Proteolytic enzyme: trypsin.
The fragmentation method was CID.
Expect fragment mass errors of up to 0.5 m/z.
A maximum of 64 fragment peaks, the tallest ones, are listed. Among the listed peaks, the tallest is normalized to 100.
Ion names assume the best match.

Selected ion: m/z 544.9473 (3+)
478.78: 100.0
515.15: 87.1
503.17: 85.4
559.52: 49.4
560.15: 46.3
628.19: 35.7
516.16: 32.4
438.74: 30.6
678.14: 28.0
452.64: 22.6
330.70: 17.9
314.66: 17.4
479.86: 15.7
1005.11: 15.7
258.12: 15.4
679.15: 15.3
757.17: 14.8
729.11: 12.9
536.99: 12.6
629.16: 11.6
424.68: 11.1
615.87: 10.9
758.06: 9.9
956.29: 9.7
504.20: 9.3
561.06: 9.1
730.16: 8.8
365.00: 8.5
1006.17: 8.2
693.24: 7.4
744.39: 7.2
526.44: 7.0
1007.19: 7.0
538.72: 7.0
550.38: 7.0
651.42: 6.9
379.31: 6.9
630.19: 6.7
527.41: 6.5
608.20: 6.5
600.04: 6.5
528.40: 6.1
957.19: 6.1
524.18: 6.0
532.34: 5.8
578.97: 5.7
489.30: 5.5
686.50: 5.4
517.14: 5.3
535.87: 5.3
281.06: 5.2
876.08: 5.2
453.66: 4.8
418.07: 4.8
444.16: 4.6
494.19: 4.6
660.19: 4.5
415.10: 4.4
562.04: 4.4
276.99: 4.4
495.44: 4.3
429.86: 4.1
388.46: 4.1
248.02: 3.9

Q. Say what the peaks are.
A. 248.02 [y2 +TK], 418.07 [y4 +GL], 515.15 [y5 +P], 258.12 [y5(2+)], 628.19 [y6 +L], 314.66 [y6(2+)], 757.17 [y7 +E], 452.64 [y8(2+) +F], 600.04 [b5], 729.11 [b6 +E], 365.00 [b6(2+)], 438.74 [b7(2+) +F], 1005.11 [b8 +E], 503.17 [b8(2+)], 559.52 [b9(2+) +L], 608.20 [b10(2+) +P], 693.24 [b12(2+) +GL], 516.16 [y5 13C], 629.16 [y6 13C], 1006.17 [b8 13C]

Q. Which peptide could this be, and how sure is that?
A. DAHIYEFELPGLTK
Probability: 99%

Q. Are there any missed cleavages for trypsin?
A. None present.

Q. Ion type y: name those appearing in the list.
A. y2, y4, y5, y6, y7 and y8.